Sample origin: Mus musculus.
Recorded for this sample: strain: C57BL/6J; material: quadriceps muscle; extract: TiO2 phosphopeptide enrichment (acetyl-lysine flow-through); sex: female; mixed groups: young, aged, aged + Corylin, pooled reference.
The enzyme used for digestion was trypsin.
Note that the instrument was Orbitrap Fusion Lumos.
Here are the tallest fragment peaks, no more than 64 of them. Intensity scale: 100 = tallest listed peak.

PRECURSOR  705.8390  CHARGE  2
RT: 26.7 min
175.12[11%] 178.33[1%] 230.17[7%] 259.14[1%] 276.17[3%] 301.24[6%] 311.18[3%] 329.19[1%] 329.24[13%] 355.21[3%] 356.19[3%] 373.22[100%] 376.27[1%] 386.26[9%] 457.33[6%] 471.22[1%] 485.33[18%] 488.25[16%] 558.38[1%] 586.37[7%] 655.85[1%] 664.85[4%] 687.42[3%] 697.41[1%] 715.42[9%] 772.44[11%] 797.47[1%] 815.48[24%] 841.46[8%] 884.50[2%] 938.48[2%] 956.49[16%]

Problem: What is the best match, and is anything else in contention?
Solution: [TMT6plex]-VGVTEGC[Trioxidation]DPTR [0.90]

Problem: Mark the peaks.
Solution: 175.12: y(1)+, 276.17: y(2)+, 373.22: y(3)+, 488.25: y(4)+, 329.24: b(1)+, 386.26: b(2)+, 485.33: b(3)+, 586.37: b(4)+, 715.42: b(5)+, 772.44: b(6)+, 259.14: y(2)-NH3+, 355.21: y(3)-H2O+, 356.19: y(3)-NH3+, 471.22: y(4)-NH3+, 697.41: b(5)-H2O+, 301.24: a(1)+, 457.33: a(3)+, 558.38: a(4)+, 687.42: a(5)+, 230.17: cleaved tag

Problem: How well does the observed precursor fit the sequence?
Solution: The mass error is -1.8 ppm, as the calculated m/z is 705.8403.

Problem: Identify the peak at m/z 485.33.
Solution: m/z 485.33 is identified as b(3)+, representing the first 3 residues (VGV), charge 1+.